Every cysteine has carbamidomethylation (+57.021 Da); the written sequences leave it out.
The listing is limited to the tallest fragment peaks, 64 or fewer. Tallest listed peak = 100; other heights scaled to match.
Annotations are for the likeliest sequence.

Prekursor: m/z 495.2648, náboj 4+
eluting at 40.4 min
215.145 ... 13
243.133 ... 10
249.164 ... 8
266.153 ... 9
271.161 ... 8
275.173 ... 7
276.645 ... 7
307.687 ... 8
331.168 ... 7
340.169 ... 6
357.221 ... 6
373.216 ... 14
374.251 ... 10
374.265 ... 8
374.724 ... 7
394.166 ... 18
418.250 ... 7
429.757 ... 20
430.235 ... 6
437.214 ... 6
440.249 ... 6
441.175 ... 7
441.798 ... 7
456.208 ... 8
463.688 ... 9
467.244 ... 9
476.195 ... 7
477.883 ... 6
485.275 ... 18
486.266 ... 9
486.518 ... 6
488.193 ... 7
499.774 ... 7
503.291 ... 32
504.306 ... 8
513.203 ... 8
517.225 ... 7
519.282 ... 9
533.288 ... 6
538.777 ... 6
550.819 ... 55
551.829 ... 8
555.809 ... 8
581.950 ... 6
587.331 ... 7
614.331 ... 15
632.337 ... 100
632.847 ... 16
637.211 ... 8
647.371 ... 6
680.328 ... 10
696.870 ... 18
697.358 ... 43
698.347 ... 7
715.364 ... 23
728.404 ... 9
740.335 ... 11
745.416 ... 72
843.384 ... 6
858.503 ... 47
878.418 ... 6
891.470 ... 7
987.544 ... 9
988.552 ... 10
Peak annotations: 374.251 -> y3 | 503.291 -> y4 | 632.337 -> y5 | 745.416 -> y6 | 373.216 -> y6^2 | 858.503 -> y7 | 429.757 -> y7^2 | 987.544 -> y8 | 550.819 -> y9^2 | 696.870 -> y11^2 | 485.275 -> b4 | 715.364 -> b6 | 878.418 -> b7 | 357.221 -> y3-NH3 | 486.266 -> y4-NH3 | 614.331 -> y5-H2O | 728.404 -> y6-NH3 | 697.358 -> b6-H2O | 698.347 -> b6-NH3 | 243.133 -> internal LE | 519.282 -> internal YLEL | 988.552 -> y8 iso1
Candidates, best first:
1) QKDLTEYLELLEEAKR | 0.99
Mods: none
Elemental formula: C87H144N22O30
Theoretical neutral mass: 1977.0419 Da
Share of listed intensity explained: 62%
Bonds covered: 10 of 15
Protein: Threonine--tRNA ligase (thrS, A0ABY0M127)
Stretches of unproven order: Q1-L4, A14-R16

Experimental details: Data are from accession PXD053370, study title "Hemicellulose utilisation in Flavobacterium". The analysed material came from Flavobacterium sp. F52. The sample: material: whole cells; medium: minimal A medium with glucose. The protease used was trypsin. The instrument in this experiment was Orbitrap Fusion.